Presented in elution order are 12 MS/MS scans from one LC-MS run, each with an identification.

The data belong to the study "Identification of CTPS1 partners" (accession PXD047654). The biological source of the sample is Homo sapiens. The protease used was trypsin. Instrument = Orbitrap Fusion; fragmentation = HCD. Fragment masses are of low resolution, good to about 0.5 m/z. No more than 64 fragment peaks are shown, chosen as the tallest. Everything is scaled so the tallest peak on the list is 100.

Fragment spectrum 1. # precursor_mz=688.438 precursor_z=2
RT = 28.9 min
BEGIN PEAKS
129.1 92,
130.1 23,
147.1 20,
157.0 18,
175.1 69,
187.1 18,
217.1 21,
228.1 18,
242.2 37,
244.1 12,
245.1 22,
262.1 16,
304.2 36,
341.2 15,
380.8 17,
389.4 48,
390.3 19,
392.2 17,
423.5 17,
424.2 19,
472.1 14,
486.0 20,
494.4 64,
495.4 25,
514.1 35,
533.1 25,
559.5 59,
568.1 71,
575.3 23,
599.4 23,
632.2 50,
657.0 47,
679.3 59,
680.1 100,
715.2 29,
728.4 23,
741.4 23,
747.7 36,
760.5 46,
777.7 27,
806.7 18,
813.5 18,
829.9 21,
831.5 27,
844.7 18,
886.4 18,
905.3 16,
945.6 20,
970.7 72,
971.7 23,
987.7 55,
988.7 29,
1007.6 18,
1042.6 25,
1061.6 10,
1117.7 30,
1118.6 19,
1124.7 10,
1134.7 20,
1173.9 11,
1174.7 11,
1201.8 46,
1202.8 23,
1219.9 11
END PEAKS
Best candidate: IKFPLPHRVLR
How sure: very strong
Other candidates: none close
Mods: none
Observed mass: 1374.861 Da
Labelled peaks:
175.1 y1 +R
777.7 y6
987.7 y8 +PL
494.4 y8^2+
1134.7 y9 +F
568.1 y9^2+
632.2 y10^2+ +K
242.2 b2 +IK
389.4 b3 +F
599.4 b5 +PL
1201.8 b10
1117.7 y9-NH3
679.3 parent-H2O^2+
988.7 y8 13C
1118.6 y9-NH3 13C
1202.8 b10 13C

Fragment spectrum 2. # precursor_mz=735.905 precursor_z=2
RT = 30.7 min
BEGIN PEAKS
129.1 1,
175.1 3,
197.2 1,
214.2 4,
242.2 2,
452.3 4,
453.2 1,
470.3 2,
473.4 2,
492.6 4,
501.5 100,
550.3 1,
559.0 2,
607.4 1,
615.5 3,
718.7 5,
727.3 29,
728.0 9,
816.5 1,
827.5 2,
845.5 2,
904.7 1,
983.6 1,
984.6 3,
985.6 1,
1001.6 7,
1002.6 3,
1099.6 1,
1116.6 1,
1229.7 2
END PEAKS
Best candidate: QILDPAASVTGSRR
How sure: strong
Other candidates: none close
Mods: none
Observed mass: 1469.795 Da
Labelled peaks:
175.1 y1 +R
1001.6 y10
501.5 y10^2+
615.5 y12^2+ +LD
242.2 b2 +QI
470.3 b4 +LD
983.6 y10-H2O
984.6 y10-NH3
492.6 y10-H2O^2+
452.3 b4-H2O
550.3 b5-NH3
214.2 a2
727.3 parent-H2O^2+
985.6 y10-NH3 13C
1002.6 y10 13C

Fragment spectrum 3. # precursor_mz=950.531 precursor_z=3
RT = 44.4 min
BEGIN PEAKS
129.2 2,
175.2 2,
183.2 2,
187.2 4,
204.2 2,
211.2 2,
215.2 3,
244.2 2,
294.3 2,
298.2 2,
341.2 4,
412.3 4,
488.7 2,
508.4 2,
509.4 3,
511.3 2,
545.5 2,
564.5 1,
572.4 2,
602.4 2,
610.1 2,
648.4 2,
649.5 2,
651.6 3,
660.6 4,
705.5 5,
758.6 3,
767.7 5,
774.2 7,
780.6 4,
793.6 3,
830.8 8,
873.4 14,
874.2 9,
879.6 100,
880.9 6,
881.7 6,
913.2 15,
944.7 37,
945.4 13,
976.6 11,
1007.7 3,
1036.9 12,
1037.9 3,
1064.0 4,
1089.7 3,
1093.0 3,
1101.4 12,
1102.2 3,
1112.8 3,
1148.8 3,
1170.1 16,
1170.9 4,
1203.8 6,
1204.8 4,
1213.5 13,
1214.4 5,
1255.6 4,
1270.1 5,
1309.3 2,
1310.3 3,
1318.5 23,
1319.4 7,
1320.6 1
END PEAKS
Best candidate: LTPLSHEVISRQATINIGTIGHVAHGK
How sure: very strong
Other candidates: none close
Mods: none
Observed mass: 2848.571 Da
Labelled peaks:
204.2 y2 +GK
341.2 y3 +H
412.3 y4 +A
511.3 y5 +V
648.4 y6 +H
705.5 y7 +G
976.6 y10 +GTI
1089.7 y11 +I
1203.8 y12 +N
1036.9 y20^2+
1101.4 y21^2+ +E
1213.5 y23^2+ +SH
1318.5 y25^2+ +PL
879.6 y25^3+
913.2 y26^3+ +T
215.2 b2 +LT
767.7 b14^2+
880.9 b16^2+ +IN
1309.3 y25-H2O^2+
294.3 b3-H2O
758.6 b14-H2O^2+
1007.7 b19-H2O^2+
1170.1 y22^2+ or b22^2+
944.7 parent-H2O^3+
1204.8 y12 13C

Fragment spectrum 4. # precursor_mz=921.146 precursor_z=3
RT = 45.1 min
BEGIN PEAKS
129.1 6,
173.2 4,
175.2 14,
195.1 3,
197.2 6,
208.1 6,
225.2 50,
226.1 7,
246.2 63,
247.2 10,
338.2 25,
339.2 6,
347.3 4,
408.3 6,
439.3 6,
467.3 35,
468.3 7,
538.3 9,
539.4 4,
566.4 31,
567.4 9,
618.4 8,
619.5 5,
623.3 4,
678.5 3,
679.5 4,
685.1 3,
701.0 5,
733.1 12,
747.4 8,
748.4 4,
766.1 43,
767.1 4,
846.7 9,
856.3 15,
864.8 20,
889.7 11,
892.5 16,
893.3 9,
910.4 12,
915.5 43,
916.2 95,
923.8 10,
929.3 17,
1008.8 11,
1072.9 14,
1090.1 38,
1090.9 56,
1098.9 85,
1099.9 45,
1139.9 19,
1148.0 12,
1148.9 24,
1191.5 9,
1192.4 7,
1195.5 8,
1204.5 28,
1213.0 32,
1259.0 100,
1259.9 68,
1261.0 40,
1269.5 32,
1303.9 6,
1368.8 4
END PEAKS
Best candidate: SHLEVPLEENVNRRVLEEGSVEAR
How sure: very strong
Other candidates: none close
Mods: none
Observed mass: 2760.416 Da
Labelled peaks:
175.2 y1 +R
246.2 y2 +A
618.4 y6
747.4 y7 +E
701.0 y12^2+
864.8 y15^2+ +NVN
929.3 y16^2+ +E
1098.9 y19^2+ +PLE
733.1 y19^3+
1148.0 y20^2+ +V
766.1 y20^3+
1213.0 y21^2+ +E
1269.5 y22^2+ +L
846.7 y22^3+
892.5 y23^3+ +H
225.2 b2 +SH
338.2 b3 +L
467.3 b4 +E
566.4 b5 +V
1072.9 b18^2+
1259.0 b22^2+
197.2 a2
538.3 a5
915.5 parent-H2O^3+
468.3 b4 13C
567.4 b5 13C
748.4 y7 13C

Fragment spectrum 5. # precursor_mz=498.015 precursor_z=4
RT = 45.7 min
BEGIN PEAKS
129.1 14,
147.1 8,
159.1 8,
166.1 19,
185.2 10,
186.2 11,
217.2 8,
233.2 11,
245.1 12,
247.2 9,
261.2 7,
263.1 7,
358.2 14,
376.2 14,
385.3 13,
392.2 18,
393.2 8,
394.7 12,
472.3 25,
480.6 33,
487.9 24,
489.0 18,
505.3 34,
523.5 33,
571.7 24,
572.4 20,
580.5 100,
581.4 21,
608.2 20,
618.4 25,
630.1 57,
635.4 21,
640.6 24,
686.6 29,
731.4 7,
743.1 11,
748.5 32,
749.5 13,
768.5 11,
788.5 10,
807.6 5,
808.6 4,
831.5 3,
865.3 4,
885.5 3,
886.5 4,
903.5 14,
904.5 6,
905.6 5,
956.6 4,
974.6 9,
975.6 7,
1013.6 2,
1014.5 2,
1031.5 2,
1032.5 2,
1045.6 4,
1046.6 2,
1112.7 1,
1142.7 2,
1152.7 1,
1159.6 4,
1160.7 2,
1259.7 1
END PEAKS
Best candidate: IFDEILVNAADNKQRDK
How sure: very strong
Other candidates: none close
Mods: none
Observed mass: 1988.031 Da
Labelled peaks:
147.1 y1 +K
788.5 y6
394.7 y6^2+
903.5 y7 +D
974.6 y8 +A
487.9 y8^2+
1045.6 y9 +A
523.5 y9^2+
1159.6 y10 +N
580.5 y10^2+
630.1 y11^2+ +V
686.6 y12^2+ +L
743.1 y13^2+ +I
807.6 y14^2+ +E
865.3 y15^2+ +D
261.2 b2 +IF
376.2 b3 +D
505.3 b4 +E
618.4 b5 +I
731.4 b6 +L
129.1 y1-H2O
245.1 y2-NH3
885.5 y7-H2O
886.5 y7-NH3
956.6 y8-H2O
358.2 b3-H2O
233.2 a2
904.5 y7 13C
975.6 y8 13C
1046.6 y9 13C
1160.7 y10 13C

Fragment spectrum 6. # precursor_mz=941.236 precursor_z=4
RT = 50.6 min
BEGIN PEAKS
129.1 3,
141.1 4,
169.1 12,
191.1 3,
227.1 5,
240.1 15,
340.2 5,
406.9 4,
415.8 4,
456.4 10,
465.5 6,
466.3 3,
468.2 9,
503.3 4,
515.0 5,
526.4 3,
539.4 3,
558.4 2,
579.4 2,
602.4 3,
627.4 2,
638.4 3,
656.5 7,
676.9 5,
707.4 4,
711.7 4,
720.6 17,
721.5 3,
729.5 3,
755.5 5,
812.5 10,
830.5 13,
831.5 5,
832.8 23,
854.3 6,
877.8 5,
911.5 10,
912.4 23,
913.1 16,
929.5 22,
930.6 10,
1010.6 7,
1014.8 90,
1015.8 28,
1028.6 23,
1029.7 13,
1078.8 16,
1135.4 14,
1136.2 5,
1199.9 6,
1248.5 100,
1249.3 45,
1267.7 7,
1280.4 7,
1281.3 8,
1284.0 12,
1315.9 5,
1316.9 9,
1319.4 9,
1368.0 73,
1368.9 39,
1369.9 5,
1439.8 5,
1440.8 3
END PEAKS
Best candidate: SSVKTPETVVPAAPELQPSTSTDQPVTPEPTSRATR
How sure: strong
Other candidates: none close
Mods: none
Observed mass: 3760.915 Da
Labelled peaks:
558.4 y10^2+
656.5 y12^2+ +PV
1439.8 y13 +Q
720.6 y13^2+
676.9 y19^3+
1078.8 y20^2+ +Q
1135.4 y21^2+ +L
1199.9 y22^2+ +E
1248.5 y23^2+ +P
832.8 y23^3+
1284.0 y24^2+ +A
1319.4 y25^2+ +A
1368.0 y26^2+ +P
729.5 b7
830.5 b8 +T
415.8 b8^2+
929.5 b9 +V
465.5 b9^2+
1028.6 b10 +V
515.0 b10^2+
1267.7 b13 +PAA
812.5 b8-H2O
911.5 b9-H2O
456.4 b9-H2O^2+
912.4 y26^3+ or b9-NH3
1014.8 y19^2+ or y9
831.5 b8 13C
930.6 b9 13C
1029.7 b10 13C
1440.8 y13 13C

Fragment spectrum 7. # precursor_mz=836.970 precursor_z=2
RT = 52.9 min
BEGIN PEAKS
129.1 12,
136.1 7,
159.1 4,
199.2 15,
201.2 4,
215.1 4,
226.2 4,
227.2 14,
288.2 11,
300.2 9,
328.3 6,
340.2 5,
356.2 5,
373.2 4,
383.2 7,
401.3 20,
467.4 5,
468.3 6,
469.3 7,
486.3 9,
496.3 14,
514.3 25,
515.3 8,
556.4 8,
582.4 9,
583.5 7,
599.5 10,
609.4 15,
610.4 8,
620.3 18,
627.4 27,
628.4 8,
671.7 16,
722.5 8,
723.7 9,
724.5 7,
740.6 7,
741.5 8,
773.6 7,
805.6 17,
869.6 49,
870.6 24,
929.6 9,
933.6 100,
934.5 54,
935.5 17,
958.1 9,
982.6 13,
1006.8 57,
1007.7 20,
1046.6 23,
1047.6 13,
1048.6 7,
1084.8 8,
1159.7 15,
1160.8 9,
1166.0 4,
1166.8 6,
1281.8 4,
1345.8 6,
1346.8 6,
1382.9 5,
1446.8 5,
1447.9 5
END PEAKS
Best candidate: LLTGELLPTDGM(ox)IRK
How sure: strong
Other candidates: none close
Mods: oxidation on M12
Observed mass: 1671.925 Da
Labelled peaks:
620.3 y5
933.6 y8 +PTD
467.4 y8^2+
1046.6 y9 +L
1159.7 y10 +L
1345.8 y12 +GE
1446.8 y13 +T
227.2 b2 +LL
328.3 b3 +T
514.3 b5 +GE
627.4 b6 +L
740.6 b7 +L
129.1 y1-H2O
496.3 b5-H2O
609.4 b6-H2O
722.5 b7-H2O
199.2 a2
300.2 a3
486.3 a5
599.5 a6
515.3 b5 13C
628.4 b6 13C
934.5 y8 13C
1047.6 y9 13C
1160.8 y10 13C
1346.8 y12 13C
1447.9 y13 13C

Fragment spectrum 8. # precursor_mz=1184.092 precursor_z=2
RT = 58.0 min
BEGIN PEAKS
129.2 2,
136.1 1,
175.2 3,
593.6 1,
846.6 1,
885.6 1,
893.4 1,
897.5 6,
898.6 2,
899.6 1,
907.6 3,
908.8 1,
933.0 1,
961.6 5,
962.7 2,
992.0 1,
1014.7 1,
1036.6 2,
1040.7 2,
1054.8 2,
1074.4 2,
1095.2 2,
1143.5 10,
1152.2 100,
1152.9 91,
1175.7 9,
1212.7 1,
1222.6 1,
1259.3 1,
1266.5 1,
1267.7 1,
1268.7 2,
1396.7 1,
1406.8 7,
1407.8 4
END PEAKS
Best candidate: RM(ox)ATEVAADALGEEWKGYVVR
How sure: strong
Other candidates: none close
Mods: oxidation on M2
Observed mass: 2366.169 Da
Labelled peaks:
175.2 y1 +R
907.6 y7
1406.8 y12
961.6 b9
129.2 a1
136.1 Imm-Y
962.7 b9 13C
1407.8 y12 13C

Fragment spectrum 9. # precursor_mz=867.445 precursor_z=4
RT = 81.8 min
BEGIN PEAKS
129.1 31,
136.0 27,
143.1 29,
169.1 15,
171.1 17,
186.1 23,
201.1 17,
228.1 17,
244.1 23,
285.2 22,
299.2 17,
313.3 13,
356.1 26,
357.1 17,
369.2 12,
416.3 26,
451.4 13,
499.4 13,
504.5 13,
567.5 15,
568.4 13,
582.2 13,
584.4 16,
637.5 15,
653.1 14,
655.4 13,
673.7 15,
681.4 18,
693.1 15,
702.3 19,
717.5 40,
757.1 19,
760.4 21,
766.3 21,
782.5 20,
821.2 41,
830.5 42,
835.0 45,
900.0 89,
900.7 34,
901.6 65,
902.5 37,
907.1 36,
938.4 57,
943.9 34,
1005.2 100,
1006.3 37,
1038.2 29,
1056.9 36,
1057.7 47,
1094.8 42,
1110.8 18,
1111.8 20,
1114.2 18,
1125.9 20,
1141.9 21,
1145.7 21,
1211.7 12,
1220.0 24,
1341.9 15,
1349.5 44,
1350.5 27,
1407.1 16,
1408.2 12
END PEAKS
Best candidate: AVQGVTVDPYFHDRVASFYEGQVAIWDLRK
How sure: strong
Other candidates: none close
Mods: none
Observed mass: 3465.751 Da
Labelled peaks:
416.3 y3 +LRK
717.5 y5 +WD
830.5 y6 +I
901.6 y7 +A
451.4 y7^2+
1145.7 y19^2+
1349.5 y22^2+ +PYF
900.0 y22^3+
1407.1 y23^2+ +D
938.4 y23^3+
1005.2 y25^3+ +TV
1038.2 y26^3+ +V
1056.9 y27^3+ +G
171.1 b2 +AV
299.2 b3 +Q
356.1 b4 +G
655.4 b7 +VTV
1141.9 b20^2+
129.1 y1-H2O
285.2 y2-H2O
1110.8 y9-H2O
637.5 b7-H2O
143.1 a2
136.0 Imm-Y
902.5 y7 13C

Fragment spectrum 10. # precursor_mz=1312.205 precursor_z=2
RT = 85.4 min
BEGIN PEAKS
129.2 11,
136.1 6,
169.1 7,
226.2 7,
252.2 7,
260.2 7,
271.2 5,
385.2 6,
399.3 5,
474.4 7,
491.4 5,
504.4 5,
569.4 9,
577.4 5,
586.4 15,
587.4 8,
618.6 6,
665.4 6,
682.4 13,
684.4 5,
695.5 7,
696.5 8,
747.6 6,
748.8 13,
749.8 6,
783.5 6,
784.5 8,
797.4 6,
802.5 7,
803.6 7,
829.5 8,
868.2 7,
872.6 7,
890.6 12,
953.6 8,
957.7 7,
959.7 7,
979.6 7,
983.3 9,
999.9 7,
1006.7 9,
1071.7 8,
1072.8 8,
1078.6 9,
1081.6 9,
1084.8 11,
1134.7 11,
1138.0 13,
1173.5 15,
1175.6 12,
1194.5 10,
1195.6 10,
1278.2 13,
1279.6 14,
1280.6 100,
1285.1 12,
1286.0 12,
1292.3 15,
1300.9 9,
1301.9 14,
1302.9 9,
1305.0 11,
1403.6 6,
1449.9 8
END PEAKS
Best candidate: ATVTAM(ox)IARELLYGGTSPTAETILK
How sure: strong
Other candidates: none close
Mods: oxidation on M6
Observed mass: 2622.395 Da
Labelled peaks:
260.2 y2 +LK
474.4 y4 +TI
872.6 y8
959.7 y9 +S
1173.5 b11
1449.9 b13 +LY
129.2 y1-H2O
586.4 y5-NH3
1081.6 y20-H2O^2+
747.6 a8
136.1 Imm-Y

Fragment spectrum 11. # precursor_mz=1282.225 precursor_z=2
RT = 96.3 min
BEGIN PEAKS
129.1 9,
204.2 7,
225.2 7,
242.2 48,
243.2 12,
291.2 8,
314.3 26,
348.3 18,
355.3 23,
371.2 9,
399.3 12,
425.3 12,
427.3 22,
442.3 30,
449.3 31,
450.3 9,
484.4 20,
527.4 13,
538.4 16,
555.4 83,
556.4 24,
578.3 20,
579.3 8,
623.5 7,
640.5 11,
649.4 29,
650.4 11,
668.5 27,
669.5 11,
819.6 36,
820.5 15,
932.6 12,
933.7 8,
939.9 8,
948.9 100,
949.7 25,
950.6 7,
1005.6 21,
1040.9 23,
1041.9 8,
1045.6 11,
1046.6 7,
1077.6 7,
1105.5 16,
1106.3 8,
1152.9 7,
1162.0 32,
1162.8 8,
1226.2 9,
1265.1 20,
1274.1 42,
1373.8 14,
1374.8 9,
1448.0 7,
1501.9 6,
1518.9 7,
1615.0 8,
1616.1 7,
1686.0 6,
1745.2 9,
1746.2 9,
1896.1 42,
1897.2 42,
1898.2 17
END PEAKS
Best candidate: IQIEAIPLALQGRDIIGLAETGSGK
How sure: very strong
Other candidates: none close
Mods: none
Observed mass: 2562.435 Da
Labelled peaks:
204.2 y2 +GK
291.2 y3 +S
348.3 y4 +G
449.3 y5 +T
578.3 y6 +E
649.4 y7 +A
819.6 y9 +GL
1045.6 y11 +II
1373.8 y14 +GRD
1686.0 y17 +ALQ
1896.1 y19 +PL
948.9 y19^2+
1040.9 y21^2+ +AI
1105.5 y22^2+ +E
1162.0 y23^2+ +I
242.2 b2 +IQ
355.3 b3 +I
484.4 b4 +E
555.4 b5 +A
668.5 b6 +I
1518.9 b14
1745.2 b16 +II
129.1 y1-H2O
1152.9 y23-H2O^2+
225.2 b2-NH3
538.4 b5-NH3
527.4 a5
640.5 a6
932.6 y10 or b9-NH3
450.3 y5 13C
556.4 b5 13C
579.3 y6 13C
669.5 b6 13C
820.5 y9 13C
1046.6 y11 13C
1374.8 y14 13C
1746.2 b16 13C
1897.2 y19 13C

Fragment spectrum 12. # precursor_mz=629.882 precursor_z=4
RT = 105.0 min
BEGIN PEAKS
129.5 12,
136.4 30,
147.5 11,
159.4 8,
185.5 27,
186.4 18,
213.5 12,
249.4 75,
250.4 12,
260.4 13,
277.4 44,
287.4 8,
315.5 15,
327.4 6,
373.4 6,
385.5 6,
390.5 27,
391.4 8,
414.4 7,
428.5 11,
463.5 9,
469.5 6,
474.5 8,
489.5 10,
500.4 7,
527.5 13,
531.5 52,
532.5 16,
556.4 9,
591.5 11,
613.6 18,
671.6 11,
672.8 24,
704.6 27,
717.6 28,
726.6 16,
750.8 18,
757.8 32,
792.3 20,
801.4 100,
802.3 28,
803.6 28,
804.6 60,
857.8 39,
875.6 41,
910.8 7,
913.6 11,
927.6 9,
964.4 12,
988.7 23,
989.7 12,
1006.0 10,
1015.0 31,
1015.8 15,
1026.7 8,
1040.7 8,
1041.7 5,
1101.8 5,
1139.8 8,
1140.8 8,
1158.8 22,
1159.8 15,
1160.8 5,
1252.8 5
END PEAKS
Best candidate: YILVTGGVISGIGKGIIASSVGTILK
How sure: very strong
Other candidates: none close
Mods: none
Observed mass: 2515.499 Da
Labelled peaks:
260.4 y2 +LK
373.4 y3 +I
474.5 y4 +T
531.5 y5 +G
717.6 y7 +SV
804.6 y8 +S
875.6 y9 +A
988.7 y10 +I
1101.8 y11 +I
1158.8 y12 +G
672.8 y14^2+ +GK
757.8 y16^2+ +GI
801.4 y17^2+ +S
857.8 y18^2+ +I
964.4 y21^2+ +GGV
1015.0 y22^2+ +T
277.4 b2 +YI
390.5 b3 +L
489.5 b4 +V
704.6 b7 +TGG
803.6 b8 +V
613.6 y6-NH3
1140.8 y12-H2O
792.3 y17-H2O^2+
1006.0 y22-H2O^2+
249.4 a2
391.4 b3 13C
532.5 y5 13C
989.7 y10 13C
1159.8 y12 13C